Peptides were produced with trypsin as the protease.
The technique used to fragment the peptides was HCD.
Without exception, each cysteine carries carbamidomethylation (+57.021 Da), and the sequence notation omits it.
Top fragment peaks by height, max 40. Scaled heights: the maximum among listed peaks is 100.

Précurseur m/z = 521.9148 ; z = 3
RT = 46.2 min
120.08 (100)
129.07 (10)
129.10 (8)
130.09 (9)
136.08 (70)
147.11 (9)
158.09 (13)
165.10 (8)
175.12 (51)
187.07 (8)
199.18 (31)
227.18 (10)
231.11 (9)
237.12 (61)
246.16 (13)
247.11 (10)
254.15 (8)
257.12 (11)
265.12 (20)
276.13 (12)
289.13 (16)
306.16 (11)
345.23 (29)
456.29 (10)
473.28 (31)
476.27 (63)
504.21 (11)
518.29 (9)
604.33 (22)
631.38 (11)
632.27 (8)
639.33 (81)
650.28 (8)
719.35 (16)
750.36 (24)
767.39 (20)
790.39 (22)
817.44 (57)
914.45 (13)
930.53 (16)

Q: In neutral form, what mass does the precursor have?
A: The calculation (m/z − 1.00728) × 3 returns 1562.723 Da.

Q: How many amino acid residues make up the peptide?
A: Residue count: 14.

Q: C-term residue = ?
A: It is arginine (R).

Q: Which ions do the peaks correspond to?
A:
y1: 175.12
y2: 246.16
y3: 345.23
y4: 473.28
y5: 604.33
y6: 719.35
y7: 790.39
y1-NH3: 158.09
b3-H2O: 254.15

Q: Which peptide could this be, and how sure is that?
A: GTLQNMEADMQVAR [secure, 99%]
Another precursor seems to contribute: TYEGAQFQYGIMR, charge 3, m/z 521.91; its peaks: b2 265.12, y2 306.16, y4 476.27, y5 639.33, b6 650.28, y6 767.39, y7 914.45